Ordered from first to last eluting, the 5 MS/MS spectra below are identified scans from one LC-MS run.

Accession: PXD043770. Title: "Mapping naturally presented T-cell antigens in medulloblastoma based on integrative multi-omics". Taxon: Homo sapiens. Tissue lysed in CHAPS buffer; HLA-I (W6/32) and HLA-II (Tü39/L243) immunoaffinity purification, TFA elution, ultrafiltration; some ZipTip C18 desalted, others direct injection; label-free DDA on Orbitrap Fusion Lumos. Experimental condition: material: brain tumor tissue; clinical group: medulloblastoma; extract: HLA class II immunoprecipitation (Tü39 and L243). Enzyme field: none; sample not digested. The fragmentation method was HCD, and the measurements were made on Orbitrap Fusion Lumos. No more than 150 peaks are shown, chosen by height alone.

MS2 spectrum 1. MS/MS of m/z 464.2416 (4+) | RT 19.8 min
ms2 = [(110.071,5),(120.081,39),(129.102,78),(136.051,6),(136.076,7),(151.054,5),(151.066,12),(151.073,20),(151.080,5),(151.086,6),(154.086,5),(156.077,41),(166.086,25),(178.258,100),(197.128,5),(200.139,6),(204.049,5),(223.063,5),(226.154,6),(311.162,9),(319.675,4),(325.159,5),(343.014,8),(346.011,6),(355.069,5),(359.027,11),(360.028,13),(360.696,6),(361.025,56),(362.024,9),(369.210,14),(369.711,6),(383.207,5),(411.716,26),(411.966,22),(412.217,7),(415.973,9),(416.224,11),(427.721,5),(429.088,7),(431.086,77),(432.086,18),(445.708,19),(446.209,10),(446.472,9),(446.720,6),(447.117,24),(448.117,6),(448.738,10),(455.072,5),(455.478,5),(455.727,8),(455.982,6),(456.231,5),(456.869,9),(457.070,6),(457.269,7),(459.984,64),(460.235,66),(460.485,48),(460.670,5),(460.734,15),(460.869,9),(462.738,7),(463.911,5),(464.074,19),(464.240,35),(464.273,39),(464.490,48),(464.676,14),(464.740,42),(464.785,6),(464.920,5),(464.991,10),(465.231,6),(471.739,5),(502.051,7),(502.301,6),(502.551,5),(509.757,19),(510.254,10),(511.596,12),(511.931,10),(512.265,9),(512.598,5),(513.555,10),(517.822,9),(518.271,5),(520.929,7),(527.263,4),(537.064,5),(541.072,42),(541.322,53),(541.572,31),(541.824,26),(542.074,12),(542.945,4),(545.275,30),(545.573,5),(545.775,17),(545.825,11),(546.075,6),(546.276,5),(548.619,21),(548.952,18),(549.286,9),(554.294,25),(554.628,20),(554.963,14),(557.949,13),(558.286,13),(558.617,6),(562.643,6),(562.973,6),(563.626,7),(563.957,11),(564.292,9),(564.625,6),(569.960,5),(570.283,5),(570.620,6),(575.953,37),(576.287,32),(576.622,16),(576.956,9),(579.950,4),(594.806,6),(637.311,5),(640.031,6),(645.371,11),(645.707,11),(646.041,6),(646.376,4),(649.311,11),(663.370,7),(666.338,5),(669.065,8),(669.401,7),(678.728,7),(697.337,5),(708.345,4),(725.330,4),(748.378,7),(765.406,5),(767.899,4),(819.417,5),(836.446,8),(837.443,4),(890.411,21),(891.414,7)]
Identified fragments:
166.086	y(1)
890.411	y(8)
445.708	y(8)^2
509.757	y(9)^2
545.275	y(10)^2
594.806	y(11)^2
575.953	y(15)^3
666.338	b(5)
765.406	b(6)
383.207	b(6)^2
836.446	b(7)
563.626	b(15)^3
649.311	b(5)-NH3
325.159	b(5)-NH3^2
748.378	b(6)-NH3
819.417	b(7)-NH3
767.899	b(14)-NH3^2
459.984	p-NH3^4
464.240	p^4
110.071	imm. H
120.081	imm. F
136.076	imm. Y
446.209	y(8)^2 M+1
460.235	p-NH3^4 M+1
460.485	p-NH3^4 M+2
460.734	p-NH3^4 M+3
464.490	p^4 M+1
464.740	p^4 M+2
464.991	p^4 M+3
510.254	y(9)^2 M+1
545.775	y(10)^2 M+1
546.276	y(10)^2 M+2
563.957	b(15)^3 M+1
564.292	b(15)^3 M+2
564.625	b(15)^3 M+3
576.287	y(15)^3 M+1
576.622	y(15)^3 M+2
576.956	y(15)^3 M+3
837.443	b(7) M+1
891.414	y(8) M+1
Sequence: KSRMYVAKGSARESHF, probable, 90%
Precursor mass error: +0.4 ppm
Share of listed intensity explained: 34%
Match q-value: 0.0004
Source protein: Thrombospondin-2 (THBS2, P35442)

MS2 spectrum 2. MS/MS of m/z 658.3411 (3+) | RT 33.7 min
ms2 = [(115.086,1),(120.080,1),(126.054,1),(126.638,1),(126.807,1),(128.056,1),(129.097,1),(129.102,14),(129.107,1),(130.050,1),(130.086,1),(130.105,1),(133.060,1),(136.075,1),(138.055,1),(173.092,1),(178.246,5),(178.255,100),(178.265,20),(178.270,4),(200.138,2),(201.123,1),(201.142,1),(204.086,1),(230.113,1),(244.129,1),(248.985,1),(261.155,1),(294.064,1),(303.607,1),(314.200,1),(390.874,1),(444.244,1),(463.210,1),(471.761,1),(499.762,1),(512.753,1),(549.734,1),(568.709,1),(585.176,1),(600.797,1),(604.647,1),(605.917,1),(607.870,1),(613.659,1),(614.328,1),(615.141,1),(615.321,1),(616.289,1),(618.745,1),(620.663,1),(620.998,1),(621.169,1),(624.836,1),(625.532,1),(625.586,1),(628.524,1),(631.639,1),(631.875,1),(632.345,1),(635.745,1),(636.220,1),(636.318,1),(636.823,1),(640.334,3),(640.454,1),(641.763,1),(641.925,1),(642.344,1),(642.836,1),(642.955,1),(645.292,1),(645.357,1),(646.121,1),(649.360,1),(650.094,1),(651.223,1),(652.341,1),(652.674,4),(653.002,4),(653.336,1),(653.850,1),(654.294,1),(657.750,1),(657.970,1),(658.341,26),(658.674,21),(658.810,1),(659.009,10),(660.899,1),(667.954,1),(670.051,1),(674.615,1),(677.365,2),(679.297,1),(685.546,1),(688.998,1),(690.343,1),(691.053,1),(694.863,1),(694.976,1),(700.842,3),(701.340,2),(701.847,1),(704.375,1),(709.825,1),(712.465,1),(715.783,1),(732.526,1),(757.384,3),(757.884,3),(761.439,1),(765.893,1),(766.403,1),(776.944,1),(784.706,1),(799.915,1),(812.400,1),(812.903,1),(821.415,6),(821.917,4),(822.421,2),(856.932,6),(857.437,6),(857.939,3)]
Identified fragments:
133.060	y(1)
261.155	y(2)
314.200	b(5)^2
471.761	b(7)^2
600.797	b(9)^2
636.318	b(10)^2
700.842	b(11)^2
757.384	b(12)^2
821.415	b(13)^2
856.932	b(14)^2
244.129	y(2)-NH3
128.056	b(2)-NH3^2
652.341	p-H2O^3
658.341	p^3
636.823	b(10)^2 M+1
658.674	p^3 M+1
659.009	p^3 M+2
701.340	b(11)^2 M+1
701.847	b(11)^2 M+2
757.884	b(12)^2 M+1
821.917	b(13)^2 M+1
822.421	b(13)^2 M+2
857.437	b(14)^2 M+1
857.939	b(14)^2 M+2
Sequence: DRVKKEWEEAELQAKN, probable, 90%
Precursor mass error: +0.0 ppm
Share of listed intensity explained: 31%
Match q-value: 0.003
Source protein: Amyloid beta precursor like protein 2 (APLP2, Q06481)

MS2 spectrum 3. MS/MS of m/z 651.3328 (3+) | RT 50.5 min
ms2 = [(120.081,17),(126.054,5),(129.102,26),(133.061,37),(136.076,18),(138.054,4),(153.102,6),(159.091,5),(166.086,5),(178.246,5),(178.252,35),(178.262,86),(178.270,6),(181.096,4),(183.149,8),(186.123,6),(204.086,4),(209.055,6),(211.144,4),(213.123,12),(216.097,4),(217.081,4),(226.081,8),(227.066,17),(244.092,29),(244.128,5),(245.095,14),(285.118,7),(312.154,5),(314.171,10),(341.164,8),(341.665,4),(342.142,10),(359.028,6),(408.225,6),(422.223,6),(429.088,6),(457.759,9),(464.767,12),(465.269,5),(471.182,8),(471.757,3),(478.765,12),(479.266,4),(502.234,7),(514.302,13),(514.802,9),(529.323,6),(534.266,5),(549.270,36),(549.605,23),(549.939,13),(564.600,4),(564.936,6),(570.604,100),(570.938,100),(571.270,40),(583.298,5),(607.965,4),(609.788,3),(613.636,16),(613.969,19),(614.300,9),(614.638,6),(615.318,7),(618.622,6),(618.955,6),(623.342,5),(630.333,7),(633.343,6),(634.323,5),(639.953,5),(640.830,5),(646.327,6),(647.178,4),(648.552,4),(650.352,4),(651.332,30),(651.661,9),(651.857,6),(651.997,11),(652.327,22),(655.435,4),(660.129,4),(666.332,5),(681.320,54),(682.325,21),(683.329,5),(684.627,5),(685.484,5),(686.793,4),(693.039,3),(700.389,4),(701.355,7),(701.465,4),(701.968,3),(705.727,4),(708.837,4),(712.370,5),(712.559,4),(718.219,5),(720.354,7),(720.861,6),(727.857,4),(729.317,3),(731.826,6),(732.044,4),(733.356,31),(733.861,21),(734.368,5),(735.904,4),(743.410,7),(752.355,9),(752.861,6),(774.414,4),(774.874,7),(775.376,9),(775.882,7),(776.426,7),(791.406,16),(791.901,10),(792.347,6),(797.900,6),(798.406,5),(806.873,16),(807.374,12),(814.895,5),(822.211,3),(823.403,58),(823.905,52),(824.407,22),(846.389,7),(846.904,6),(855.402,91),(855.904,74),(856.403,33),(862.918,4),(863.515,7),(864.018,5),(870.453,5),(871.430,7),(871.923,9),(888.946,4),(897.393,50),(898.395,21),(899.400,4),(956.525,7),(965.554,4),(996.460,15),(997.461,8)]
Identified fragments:
285.118	y(2)
342.142	y(3)
471.182	y(4)
681.320	y(6)
341.164	y(6)^2
897.393	y(8)
996.460	y(9)
797.900	y(15)^2
871.430	y(16)^2
613.636	y(17)^3
211.144	b(2)
502.234	b(5)
615.318	b(6)
743.410	b(7)
956.525	b(9)
478.765	b(9)^2
792.347	y(7)-H2O
862.918	y(16)-NH3^2
183.149	a(2)
651.332	p^3
341.665	y(6)^2 M+1
479.266	b(9)^2 M+1
613.969	y(17)^3 M+1
614.300	y(17)^3 M+2
614.638	y(17)^3 M+3
651.661	p^3 M+1
651.997	p^3 M+2
652.327	p^3 M+3
682.325	y(6) M+1
683.329	y(6) M+2
798.406	y(15)^2 M+1
898.395	y(8) M+1
899.400	y(8) M+2
997.461	y(9) M+1
Sequence: LPM[Oxidation]GSIKNVVSEPIEGHE, secure, 99%
Precursor mass error: +2.3 ppm
Share of listed intensity explained: 22%
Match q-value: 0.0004
Source protein: Ubiquitin domain-containing protein UBFD1 (UBFD1, O14562)

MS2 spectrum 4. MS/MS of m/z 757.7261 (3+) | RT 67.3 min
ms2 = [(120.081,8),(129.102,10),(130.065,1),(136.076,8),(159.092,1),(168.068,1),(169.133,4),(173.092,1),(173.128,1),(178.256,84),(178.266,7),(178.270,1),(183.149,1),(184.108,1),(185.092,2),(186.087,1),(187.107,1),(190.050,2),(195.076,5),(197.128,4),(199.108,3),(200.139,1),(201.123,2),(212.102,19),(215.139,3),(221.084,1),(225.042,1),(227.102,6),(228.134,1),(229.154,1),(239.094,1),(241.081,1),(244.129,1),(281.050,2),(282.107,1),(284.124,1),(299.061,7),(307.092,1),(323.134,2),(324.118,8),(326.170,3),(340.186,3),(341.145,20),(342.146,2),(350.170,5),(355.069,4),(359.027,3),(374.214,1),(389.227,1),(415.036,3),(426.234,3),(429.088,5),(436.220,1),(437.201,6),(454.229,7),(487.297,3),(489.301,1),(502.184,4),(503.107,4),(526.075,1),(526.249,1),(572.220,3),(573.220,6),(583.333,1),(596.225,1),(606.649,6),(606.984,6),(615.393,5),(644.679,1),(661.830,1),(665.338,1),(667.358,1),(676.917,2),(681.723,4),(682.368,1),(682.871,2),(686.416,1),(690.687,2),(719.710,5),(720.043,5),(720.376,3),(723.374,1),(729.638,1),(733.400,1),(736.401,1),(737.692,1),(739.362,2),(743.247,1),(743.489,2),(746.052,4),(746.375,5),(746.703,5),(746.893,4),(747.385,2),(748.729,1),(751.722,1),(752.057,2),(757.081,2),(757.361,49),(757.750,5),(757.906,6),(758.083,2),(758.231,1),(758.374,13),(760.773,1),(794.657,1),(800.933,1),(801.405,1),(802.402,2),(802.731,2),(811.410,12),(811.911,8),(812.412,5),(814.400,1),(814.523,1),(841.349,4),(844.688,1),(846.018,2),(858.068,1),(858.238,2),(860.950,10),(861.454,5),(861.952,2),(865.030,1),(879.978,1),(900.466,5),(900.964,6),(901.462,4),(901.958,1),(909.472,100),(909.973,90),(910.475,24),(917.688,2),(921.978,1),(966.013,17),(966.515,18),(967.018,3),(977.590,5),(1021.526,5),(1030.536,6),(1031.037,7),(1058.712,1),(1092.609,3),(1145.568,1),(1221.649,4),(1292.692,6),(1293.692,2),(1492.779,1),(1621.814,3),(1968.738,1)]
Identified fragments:
374.214	y(3)
487.297	y(4)
615.393	y(5)
743.489	y(6)
814.523	y(7)
977.590	y(8)
489.301	y(8)^2
1092.609	y(9)
1221.649	y(10)
1292.692	y(11)
682.368	y(12)^2
1492.779	y(13)
746.893	y(13)^2
1621.814	y(14)
811.410	y(14)^2
860.950	y(15)^2
909.472	y(16)^2
966.013	y(17)^2
1030.536	y(18)^2
719.710	y(19)^3
212.102	b(2)
341.145	b(3)
454.229	b(4)
802.402	y(14)-H2O^2
900.466	y(16)-H2O^2
900.964	y(16)-NH3^2
1021.526	y(18)-H2O^2
195.076	b(2)-NH3
323.134	b(3)-H2O
324.118	b(3)-NH3
436.220	b(4)-H2O
437.201	b(4)-NH3
184.108	a(2)
426.234	a(4)
751.722	p-H2O^3
169.133	int PV-CO
197.128	int PV
199.108	int PE-CO
200.139	int AK
227.102	int PE
326.170	int PVE
340.186	int PEL
526.249	int PVEEA
136.076	imm. Y
342.146	b(3) M+1
682.871	y(12)^2 M+1
720.043	y(19)^3 M+1
720.376	y(19)^3 M+2
752.057	p-H2O^3 M+1
811.911	y(14)^2 M+1
812.412	y(14)^2 M+2
861.454	y(15)^2 M+1
861.952	y(15)^2 M+2
901.462	y(16)-NH3^2 M+1
901.958	y(16)-NH3^2 M+2
909.973	y(16)^2 M+1
910.475	y(16)^2 M+2
966.515	y(17)^2 M+1
967.018	y(17)^2 M+2
1031.037	y(18)^2 M+1
1293.692	y(11) M+1
Sequence: NPELPVEEAAEDYAKKLRQA, secure, 99%
Precursor mass error: +1.0 ppm
Share of listed intensity explained: 59%
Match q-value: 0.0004
Source protein: 6-phosphogluconolactonase (PGLS, O95336)

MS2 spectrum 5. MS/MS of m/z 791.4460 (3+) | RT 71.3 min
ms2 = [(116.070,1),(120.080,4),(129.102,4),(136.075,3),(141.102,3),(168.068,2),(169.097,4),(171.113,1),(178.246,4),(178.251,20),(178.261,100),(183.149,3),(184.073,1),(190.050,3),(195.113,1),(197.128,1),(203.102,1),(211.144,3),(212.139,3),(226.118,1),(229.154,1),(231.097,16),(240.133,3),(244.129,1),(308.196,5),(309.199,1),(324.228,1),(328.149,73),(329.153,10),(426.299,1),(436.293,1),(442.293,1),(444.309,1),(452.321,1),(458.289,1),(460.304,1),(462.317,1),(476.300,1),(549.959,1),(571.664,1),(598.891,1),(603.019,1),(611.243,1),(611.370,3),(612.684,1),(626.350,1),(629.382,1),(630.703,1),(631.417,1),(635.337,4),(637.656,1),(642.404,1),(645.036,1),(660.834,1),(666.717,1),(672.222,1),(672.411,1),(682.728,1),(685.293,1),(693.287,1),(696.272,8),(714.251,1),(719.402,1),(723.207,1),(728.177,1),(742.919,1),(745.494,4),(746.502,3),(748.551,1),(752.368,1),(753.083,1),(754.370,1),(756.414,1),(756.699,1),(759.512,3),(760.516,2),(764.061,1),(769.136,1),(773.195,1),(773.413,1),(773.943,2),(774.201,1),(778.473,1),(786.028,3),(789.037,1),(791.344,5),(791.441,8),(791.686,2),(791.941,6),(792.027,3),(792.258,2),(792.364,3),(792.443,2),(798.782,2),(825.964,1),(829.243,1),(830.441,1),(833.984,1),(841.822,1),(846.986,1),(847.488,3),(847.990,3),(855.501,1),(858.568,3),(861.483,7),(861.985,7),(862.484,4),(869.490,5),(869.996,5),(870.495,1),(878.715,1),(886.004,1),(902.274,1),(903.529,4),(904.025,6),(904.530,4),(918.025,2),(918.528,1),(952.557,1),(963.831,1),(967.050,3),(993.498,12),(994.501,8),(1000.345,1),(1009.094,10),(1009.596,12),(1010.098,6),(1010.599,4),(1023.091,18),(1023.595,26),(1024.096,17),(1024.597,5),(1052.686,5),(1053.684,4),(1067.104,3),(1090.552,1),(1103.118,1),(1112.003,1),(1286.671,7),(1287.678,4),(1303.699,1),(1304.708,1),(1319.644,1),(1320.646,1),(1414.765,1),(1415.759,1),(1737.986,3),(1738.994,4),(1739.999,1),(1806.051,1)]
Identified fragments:
231.097	y(2)
328.149	y(3)
635.337	y(6)
1067.104	y(19)^2
169.097	b(2)
240.133	b(3)
993.498	b(9)
1090.552	b(10)
1286.671	b(12)
1414.765	b(13)
756.414	b(14)^2
1737.986	b(16)
869.490	b(16)^2
918.025	b(17)^2
1023.091	b(19)^2
141.102	a(2)
212.139	a(3)
791.441	p^3
308.196	int LPP
324.228	int PLL
452.321	int KPLL
631.417	int PLLPPL
754.370	int PEERIE
309.199	int LPP M+1
329.153	y(3) M+1
869.996	b(16)^2 M+1
870.495	b(16)^2 M+2
918.528	b(17)^2 M+1
994.501	b(9) M+1
1023.595	b(19)^2 M+1
1024.096	b(19)^2 M+2
1024.597	b(19)^2 M+3
1287.678	b(12) M+1
1415.759	b(13) M+1
1738.994	b(16) M+1
1739.999	b(16) M+2
Sequence: APAPEERIEPPVKPLLPPLPPD, secure, 99%
Precursor mass error: +0.4 ppm
Share of listed intensity explained: 42%
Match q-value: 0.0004
Source protein: Adipocyte enhancer-binding protein 1 (AEBP1, Q8IUX7)